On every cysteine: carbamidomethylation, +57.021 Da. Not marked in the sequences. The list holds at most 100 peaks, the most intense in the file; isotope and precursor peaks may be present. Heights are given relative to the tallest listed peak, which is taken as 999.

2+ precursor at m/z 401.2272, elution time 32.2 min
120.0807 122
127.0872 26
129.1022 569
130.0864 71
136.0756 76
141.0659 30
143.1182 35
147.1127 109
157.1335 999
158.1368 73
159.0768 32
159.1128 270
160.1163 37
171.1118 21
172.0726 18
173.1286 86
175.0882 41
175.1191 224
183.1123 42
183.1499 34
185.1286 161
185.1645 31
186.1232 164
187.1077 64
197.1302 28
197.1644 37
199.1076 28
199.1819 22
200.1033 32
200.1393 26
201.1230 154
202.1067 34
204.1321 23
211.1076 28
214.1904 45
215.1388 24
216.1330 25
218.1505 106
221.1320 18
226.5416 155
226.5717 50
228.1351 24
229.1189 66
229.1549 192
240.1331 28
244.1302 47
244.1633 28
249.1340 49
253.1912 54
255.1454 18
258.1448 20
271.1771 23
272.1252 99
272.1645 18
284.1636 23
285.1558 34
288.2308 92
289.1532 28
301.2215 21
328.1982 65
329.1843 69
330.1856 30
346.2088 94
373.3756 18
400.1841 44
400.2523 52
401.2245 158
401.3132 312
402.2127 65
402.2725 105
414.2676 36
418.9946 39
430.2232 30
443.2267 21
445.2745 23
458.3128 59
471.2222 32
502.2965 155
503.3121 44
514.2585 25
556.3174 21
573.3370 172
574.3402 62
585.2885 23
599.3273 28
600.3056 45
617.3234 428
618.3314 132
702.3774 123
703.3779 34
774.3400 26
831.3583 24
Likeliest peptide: AIDGVQAK
Conf.: 99%
Error: +0.8 ppm
Matched intensity: 48%
Cleavages seen: 6 of 7
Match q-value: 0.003
Protein match: Iron-only hydrogenase system regulator (Ferpe_0286, H9UA84)
Species: Fervidobacterium pennivorans
Observed mass: 800.440 Da
Peptide ends: one end was not made by the enzyme
Residues whose order the peaks leave open: A1-I2
Peak annotations: {"129.10": "y1-H2O", "130.09": "y1-NH3", "147.11": "y1", "157.13": "a2", "158.14": "a2 13C", "185.13": "b2", "200.14": "y2-H2O", "201.12": "y2-NH3", "218.15": "y2", "272.13": "int(DGV)", "272.16": "a3", "285.16": "int(GVQ)", "328.20": "y3-H2O", "329.18": "y3-NH3", "330.19": "y3-NH3 13C", "346.21": "y3", "400.18": "int(DGVQ)", "401.22": "precursor++", "445.27": "y4", "502.30": "y5", "600.31": "y6-NH3", "617.32": "y6", "618.33": "y6 13C"}

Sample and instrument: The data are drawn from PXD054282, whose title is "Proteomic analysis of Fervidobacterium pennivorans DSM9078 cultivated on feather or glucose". organism=Fervidobacterium pennivorans DSM 9078. The sample: strain: DSM 9078; genome: CP003260. Digestion was done with trypsin. The mass spectrometer used for acquisition was Orbitrap Exploris 480.